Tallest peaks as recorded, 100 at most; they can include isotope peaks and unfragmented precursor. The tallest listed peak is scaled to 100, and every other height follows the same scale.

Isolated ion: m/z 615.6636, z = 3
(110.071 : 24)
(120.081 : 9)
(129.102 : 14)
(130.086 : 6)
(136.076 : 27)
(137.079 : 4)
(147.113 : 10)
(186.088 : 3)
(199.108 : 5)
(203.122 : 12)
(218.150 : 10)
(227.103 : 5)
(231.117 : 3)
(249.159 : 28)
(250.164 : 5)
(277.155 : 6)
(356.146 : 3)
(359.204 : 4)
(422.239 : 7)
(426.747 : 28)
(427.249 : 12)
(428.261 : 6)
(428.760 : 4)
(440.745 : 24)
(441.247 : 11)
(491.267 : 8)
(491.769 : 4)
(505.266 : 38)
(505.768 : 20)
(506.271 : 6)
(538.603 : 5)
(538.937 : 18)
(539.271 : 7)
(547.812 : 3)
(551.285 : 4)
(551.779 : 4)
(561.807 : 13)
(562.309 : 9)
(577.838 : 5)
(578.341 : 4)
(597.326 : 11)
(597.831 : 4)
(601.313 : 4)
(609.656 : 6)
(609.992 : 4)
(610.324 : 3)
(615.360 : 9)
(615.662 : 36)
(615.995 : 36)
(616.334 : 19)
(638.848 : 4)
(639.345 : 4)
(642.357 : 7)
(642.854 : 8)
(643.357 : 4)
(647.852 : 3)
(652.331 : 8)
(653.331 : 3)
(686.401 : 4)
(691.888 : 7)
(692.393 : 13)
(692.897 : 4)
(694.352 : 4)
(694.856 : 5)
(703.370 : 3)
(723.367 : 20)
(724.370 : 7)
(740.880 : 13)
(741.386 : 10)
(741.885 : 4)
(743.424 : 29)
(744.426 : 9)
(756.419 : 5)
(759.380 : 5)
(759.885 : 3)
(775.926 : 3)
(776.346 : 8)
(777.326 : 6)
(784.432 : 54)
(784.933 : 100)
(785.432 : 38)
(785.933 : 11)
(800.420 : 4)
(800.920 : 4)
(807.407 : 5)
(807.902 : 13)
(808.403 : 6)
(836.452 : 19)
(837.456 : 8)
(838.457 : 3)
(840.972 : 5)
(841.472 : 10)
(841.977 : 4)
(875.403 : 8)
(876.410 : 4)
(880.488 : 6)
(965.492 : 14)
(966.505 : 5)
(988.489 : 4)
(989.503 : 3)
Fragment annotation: b9(2+) 505.266 | p(3+) 615.662 | p(3+) iso1 615.995 | b7 743.424 | imm. H 110.071 | b8(2+) 440.745 | b9(2+) iso1 505.768 | y7 723.367 | p(3+) iso2 616.334 | y8 836.452 | y9 965.492 | y1-18 129.102 | b10(2+) 561.807 | b14(2+) 740.880 | b11(2+) 597.326 | b8(2+) iso1 441.247 | b14(2+) iso1 741.386 | y1 147.113 | y2 218.150 | b10(2+) iso1 562.309 | imm. F 120.081 | b7 iso1 744.426 | y6 652.331 | y8 iso1 837.456 | y4 422.239 | y7 iso1 724.370 | b9(2+) iso2 506.271 | p-18(3+) 609.656 | y1-17 130.086 | b8 880.488 | y15-17(2+) 807.407 | b11(2+) iso1 597.831 | b6 686.401 | b14(2+) iso2 741.885 | p-18(3+) iso1 609.992 | y10(2+) 551.779 | b12-18(2+) iso1 639.345 | b12-18(2+) 638.848 | y5 551.285 | p-18(3+) iso2 610.324 | y6 iso1 653.331 | b13-18(2+) 703.370 | b12(2+) 647.852 | y8 iso2 838.457
Rank 1: TLRLMAGHELATEGFAK
Reliability: secure, 99%
Modified residues: none
Precursor error: +4.1 ppm
Intensity explained: 46%
Cleavages seen: 11 of 16
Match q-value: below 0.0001
Protein match: Adenylosuccinate lyase (Amuc_1941, B2UNN8)
Organism: Akkermansia muciniphila

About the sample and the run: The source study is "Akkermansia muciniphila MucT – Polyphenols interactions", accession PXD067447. Organism(s): Akkermansia muciniphila ATCC BAA-835. The study examines how the gut bacterium Akkermansia muciniphila MucT adapts at the proteome level to dietary proanthocyanidins, with attention to iron acquisition and xenosiderophore uptake. Cultures were grown in basal medium with cranberry PACs, grape skin PACs, urolithin A or a vehicle control, in triplicate, and harvested after 12 and 21 hours. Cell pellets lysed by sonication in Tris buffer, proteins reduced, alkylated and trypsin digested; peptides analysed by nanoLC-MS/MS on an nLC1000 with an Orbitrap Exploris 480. Sample details: strain: MucT (ATCC BAA-835); material: cells; medium: basal medium; treatment: vehicle control; time: 12 h. Protein cleavage by trypsin. Instrument: Orbitrap Exploris 480; fragmentation: HCD.